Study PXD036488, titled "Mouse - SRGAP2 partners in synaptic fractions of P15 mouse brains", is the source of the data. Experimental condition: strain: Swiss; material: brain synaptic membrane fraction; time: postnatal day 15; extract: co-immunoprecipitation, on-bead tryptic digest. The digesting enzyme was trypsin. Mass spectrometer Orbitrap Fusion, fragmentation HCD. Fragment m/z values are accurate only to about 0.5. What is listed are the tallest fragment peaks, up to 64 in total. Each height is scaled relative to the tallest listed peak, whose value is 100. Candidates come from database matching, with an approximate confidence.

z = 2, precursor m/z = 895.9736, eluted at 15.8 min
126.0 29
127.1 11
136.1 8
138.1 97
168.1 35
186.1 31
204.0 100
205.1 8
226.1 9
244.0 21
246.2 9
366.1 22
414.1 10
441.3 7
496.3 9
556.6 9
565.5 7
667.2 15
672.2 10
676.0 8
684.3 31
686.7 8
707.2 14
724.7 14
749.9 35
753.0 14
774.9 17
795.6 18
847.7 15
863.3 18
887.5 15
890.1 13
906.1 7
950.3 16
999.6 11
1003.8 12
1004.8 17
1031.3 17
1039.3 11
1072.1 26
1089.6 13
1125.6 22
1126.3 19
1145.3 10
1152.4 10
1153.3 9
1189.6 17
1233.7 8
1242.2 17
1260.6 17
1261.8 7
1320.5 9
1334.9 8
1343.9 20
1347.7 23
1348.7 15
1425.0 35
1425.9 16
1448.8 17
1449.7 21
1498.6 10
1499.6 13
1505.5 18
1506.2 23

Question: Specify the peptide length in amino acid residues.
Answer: Residues: 17.

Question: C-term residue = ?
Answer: Lysine [K].

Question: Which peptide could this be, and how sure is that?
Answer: SGVVTSATFEQPGRQVK [0.99]

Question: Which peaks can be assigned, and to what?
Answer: 684.3 y(6) | 1347.7 y(12) | 244.0 b(3) | 774.9 y(14)(2+) | 1260.6 y(11) | 1189.6 y(10) | 1448.8 y(13) | 1348.7 y(12) iso1 | 724.7 y(13)(2+) | 246.2 y(2) | 226.1 b(3)-H2O

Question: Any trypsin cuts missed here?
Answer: The count is 1, after R14.